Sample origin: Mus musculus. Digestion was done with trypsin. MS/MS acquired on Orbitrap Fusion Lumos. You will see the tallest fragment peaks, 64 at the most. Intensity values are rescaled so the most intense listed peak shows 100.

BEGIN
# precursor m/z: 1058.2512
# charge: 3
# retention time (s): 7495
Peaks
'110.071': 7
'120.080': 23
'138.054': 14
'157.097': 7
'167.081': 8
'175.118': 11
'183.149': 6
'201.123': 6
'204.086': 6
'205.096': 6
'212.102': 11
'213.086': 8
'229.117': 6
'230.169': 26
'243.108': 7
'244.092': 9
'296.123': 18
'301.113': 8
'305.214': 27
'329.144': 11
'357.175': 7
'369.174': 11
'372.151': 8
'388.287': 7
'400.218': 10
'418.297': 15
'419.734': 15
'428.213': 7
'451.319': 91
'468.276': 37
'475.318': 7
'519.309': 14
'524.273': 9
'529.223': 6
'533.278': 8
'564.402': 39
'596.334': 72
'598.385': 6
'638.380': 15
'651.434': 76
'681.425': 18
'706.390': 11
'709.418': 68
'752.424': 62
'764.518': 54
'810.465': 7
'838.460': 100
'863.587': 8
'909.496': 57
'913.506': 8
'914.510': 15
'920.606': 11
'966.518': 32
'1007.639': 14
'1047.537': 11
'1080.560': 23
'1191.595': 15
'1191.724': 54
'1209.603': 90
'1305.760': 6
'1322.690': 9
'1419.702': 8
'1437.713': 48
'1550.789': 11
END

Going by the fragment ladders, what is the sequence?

The precursor, m/z 1058.2512 with charge state 3+, has neutral mass 3171.732 Da.

The y series goes from the C-terminus, and its starting value is water plus a proton (19.018):
y1 451.319: +432.301 = K(+304.21)
y2 564.402: +113.083 = L/I
y3 651.434: +87.032 = S
y4 764.518: +113.084 = L/I
y5 863.587: +99.069 = V
y6 920.606: +57.019 = G
y7 1007.639: +87.033 = S
y9 1191.724: +184.085 = possibly P + S
y10 1305.760: +114.036 = N
Taking the last y ion from MH+ leaves 1866.98 = unidentified residues

b series, read from the N-terminus, beginning at a proton (1.007):
b1 468.276: +467.269 = Y with the terminal +304.21
b2 596.334: +128.058 = Q
b3 709.418: +113.084 = L/I
b4 838.460: +129.042 = E
b5 909.496: +71.036 = A
b6 966.518: +57.022 = G
b7 1080.560: +114.042 = N
b8 1209.603: +129.043 = E
b9 1322.690: +113.087 = L/I
b10 1437.713: +115.023 = D
b11 1550.789: +113.076 = L/I

From b 1550.789, y 1305.760 and the neutral mass: 317.20 = unidentified residues

Reading, N- to C-terminus: (+304.21)-YQLEAGNELDL[317.20]N[184.085]SGVLSLK(+304.21) (unresolved stretches are given as masses). I and L are not distinguished.

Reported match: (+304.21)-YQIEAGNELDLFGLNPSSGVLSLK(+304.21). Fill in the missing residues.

- FGL: calculated 317.174, observed 317.20
- PS: calculated 184.085, observed 184.085
Its calculated mass is 3171.731 Da, and the precursor gives 3171.732.

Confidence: firm
Marked peaks:
- y1+, 451.319
- y2+, 564.402
- y3+, 651.434
- y4+, 764.518
- y5+, 863.587
- y6+, 920.606
- y7+, 1007.639
- y9+, 1191.724
- y10+, 1305.760
- b1+, 468.276
- b2+, 596.334
- b3+, 709.418
- b4+, 838.460
- b5+, 909.496
- b6+, 966.518
- b7+, 1080.560
- b8+, 1209.603
- b9+, 1322.690
- b10+, 1437.713
- b11+, 1550.789
- b8-H2O+, 1191.595
- b10-H2O+, 1419.702
- a3+, 681.425
- a4+, 810.465
- int GV, 157.097
- int LS, 201.123
- int FG, 205.096
- int NP, 212.102
- int LD, 229.117
- int AGN, 243.108
- int NE, 244.092
- int GNE, 301.113
- int PSSG, 329.144
- int NEL, 357.175
- int EAGN, 372.151
- int PSSGV, 428.213
- imm F, 120.080
- cleaved tag, 305.214